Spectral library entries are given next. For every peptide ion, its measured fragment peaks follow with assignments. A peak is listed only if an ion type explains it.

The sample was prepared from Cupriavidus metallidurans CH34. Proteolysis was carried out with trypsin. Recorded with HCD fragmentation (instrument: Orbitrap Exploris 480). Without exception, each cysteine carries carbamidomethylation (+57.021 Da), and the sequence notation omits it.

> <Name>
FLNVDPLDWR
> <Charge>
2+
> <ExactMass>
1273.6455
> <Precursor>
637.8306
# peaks
1014.492 (35) (y8)
997.473 (5) (y8-NH3)
900.461 (14) (y7)
801.384 (24) (y6)
589.302 (3) (b5)
476.224 (3) (y3)
375.202 (24) (b3)
361.198 (100) (y2)
344.166 (5) (y2-NH3)
343.683 (4) (y5++)
329.144 (7) (int(NVD))
326.170 (9) (int(DPL))
261.159 (35) (b2)
233.165 (72) (a2)
228.134 (10) (int(LN))
214.118 (9) (int(NV))
211.144 (3) (int(PL))
186.124 (20) (int(NV-CO))
183.150 (3) (int(PL-CO))
175.119 (29) (y1)
159.091 (3) (immonium W)
158.092 (4) (y1-NH3)
$$$$
P(correct): 99%